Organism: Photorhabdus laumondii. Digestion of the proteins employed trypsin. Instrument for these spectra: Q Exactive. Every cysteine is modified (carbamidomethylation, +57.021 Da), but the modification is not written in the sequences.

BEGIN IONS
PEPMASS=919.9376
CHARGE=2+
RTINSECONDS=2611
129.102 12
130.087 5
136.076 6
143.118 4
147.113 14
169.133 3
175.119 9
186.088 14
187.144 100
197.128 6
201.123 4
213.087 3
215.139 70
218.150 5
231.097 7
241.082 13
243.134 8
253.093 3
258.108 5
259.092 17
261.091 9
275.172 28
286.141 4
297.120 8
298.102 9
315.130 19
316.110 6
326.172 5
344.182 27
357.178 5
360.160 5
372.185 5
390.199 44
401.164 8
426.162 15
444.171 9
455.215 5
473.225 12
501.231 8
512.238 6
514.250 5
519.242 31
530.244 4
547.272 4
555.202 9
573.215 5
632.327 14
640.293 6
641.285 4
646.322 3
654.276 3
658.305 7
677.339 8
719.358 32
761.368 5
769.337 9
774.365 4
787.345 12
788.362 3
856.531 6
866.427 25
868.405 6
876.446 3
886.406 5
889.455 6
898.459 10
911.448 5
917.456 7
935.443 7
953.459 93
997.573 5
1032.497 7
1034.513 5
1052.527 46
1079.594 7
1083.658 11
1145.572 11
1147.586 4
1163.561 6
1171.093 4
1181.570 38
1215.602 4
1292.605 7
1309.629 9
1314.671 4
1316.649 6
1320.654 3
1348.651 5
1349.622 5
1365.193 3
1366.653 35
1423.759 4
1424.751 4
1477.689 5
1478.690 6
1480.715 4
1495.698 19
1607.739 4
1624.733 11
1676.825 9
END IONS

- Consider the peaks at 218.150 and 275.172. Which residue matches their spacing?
  Gap of 57.022 observed, consistent with residue mass 57.021 for glycine (G).

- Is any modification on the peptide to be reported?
  Yes, list deamidation on N14.

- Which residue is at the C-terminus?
  Residue: lysine (K).

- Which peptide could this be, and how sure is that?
  TLEEGQEVSFSIEN[Deamidated]GAK, probability 99%

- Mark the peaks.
  129.102	y1-H2O
130.087	y1-NH3
147.113	y1
186.088	internal GQ
187.144	a2
197.128	b2-H2O
201.123	y2-NH3
215.139	b2
218.150	y2
231.097	internal EE-CO
241.082	internal EE-H2O
243.134	internal LE
258.108	internal QE
259.092	internal EE
275.172	y3
297.120	internal EGQ-H2O
298.102	internal EEG-H2O
315.130	internal EGQ
316.110	internal EEG
326.172	b3-H2O
344.182	b3
357.178	internal QEV
372.185	y4-H2O
390.199	y4
444.171	internal EEGQ
455.215	b4-H2O
473.225	b4
501.231	y5-H2O
512.238	b5-H2O
519.242	y5
530.244	b5
632.327	y6
640.293	b6-H2O
641.285	b6-NH3
658.305	b6
719.358	y7
769.337	b7-H2O
787.345	b7
866.427	y8
868.405	b8-H2O
935.443	y9-H2O
953.459	y9
1034.513	y10-H2O
1052.527	y10
1163.561	y11-H2O
1181.570	y11
1292.605	y12-NH3
1309.629	y12
1348.651	y13-H2O
1349.622	y13-NH3
1366.653	y13
1477.689	y14-H2O
1478.690	y14-H2O M+1
1495.698	y14
1624.733	y15